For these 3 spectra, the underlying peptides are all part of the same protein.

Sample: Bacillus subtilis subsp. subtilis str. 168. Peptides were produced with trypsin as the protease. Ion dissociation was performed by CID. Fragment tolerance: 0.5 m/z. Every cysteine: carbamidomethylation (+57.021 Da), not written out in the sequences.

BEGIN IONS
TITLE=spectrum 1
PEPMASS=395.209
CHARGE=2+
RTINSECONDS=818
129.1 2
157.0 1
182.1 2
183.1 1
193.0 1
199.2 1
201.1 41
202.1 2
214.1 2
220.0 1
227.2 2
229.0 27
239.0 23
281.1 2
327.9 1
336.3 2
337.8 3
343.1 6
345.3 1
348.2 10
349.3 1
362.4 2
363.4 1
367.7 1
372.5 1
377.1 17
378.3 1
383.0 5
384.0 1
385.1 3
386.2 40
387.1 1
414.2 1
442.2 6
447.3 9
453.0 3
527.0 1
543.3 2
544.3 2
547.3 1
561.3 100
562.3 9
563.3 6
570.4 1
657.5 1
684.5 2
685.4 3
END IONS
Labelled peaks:
348.2 y3+ +KSN
447.3 y4+ +V
561.3 y5+ +N
281.1 y5++
337.8 y6++ +I
229.0 b2+ +DI
343.1 b3+ +N
442.2 b4+ +V
543.3 y5-H2O+
201.1 a2+
386.2 precursor-H2O++
562.3 y5+ isotope
Proposed sequence: DINVKSN
Estimated probability: 99%

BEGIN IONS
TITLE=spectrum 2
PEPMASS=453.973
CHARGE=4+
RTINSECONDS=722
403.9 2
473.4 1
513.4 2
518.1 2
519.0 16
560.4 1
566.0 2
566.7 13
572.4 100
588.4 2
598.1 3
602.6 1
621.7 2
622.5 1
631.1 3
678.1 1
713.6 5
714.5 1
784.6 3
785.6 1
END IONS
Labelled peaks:
588.4 y5+
598.1 y11++
713.6 y13++ +AC
519.0 y14+++ +K
572.4 y15+++ +C
784.6 b14++
Proposed sequence: VCKACGSYNGKDINVK
Estimated probability: 99%

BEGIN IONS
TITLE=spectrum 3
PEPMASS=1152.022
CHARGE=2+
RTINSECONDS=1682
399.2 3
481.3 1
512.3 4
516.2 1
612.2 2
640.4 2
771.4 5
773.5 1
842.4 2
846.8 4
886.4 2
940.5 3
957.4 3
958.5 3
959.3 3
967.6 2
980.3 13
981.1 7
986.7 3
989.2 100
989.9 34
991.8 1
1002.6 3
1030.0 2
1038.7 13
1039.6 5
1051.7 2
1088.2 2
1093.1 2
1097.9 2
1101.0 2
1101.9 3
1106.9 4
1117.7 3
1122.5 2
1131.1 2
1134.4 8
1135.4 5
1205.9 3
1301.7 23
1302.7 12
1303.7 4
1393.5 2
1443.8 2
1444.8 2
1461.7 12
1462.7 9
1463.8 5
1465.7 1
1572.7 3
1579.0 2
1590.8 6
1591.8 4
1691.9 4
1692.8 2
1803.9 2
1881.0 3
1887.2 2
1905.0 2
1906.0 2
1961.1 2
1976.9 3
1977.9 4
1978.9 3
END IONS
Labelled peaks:
399.2 y3+ +SHR
512.3 y4+ +L
640.4 y5+ +K
771.4 y6+ +M
1117.7 y9+ +CGE
1301.7 y11+ +PS
1461.7 y12+ +C
1590.8 y13+ +E
1691.9 y14+ +T
1976.9 y17+ +PGM
989.2 y17++
1038.7 y18++ +V
481.3 b5+
842.4 b8+ +MTE
1002.6 b9+ +C
1572.7 y13-H2O+
980.3 y17-H2O++
1302.7 y11+ isotope
1462.7 y12+ isotope
1591.8 y13+ isotope
1692.8 y14+ isotope
1977.9 y17+ isotope
Proposed sequence: LNVPGMTECPSCGEMKLSHR
Estimated probability: 99%

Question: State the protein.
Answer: Large ribosomal subunit protein bL32 (rpmF, O34687).

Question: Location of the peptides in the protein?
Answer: LNVPGMTECPSCGEMKLSHR (22-41), VCKACGSYNGKDINVK (42-57), DINVKSN (53-59).

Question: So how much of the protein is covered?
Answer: That is 38 of 59 residues, so 64%.